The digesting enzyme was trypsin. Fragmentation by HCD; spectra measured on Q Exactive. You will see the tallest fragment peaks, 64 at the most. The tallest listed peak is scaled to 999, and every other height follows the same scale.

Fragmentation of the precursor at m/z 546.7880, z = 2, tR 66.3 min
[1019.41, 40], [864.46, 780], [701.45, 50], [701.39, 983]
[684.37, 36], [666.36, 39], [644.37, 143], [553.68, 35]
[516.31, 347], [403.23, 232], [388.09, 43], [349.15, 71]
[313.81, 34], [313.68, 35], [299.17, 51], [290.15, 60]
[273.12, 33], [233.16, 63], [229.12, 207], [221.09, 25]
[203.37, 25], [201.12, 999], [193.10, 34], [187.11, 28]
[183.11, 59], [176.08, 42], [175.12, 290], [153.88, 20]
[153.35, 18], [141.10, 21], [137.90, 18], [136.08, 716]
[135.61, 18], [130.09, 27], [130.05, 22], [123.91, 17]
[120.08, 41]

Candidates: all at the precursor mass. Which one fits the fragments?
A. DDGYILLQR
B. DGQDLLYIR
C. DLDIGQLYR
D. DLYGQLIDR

D (DLYGQLIDR). b and y ions matched: 1 for A, 1 for B, 3 for C and 8 for D.

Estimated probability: 99%
Assignments: 175.12 is y1, 290.15 is y2, 403.23 is y3, 516.31 is y4, 644.37 is y5, 701.39 is y6, 864.46 is y7, 229.12 is b2, 273.12 is y2-NH3, 313.68 is y5-H2O^2, 684.37 is y6-NH3, 201.12 is a2, 193.10 is internal YG-CO, 221.09 is internal YG, 299.17 is internal GQL, 349.15 is internal YGQ, 136.08 is imm. Y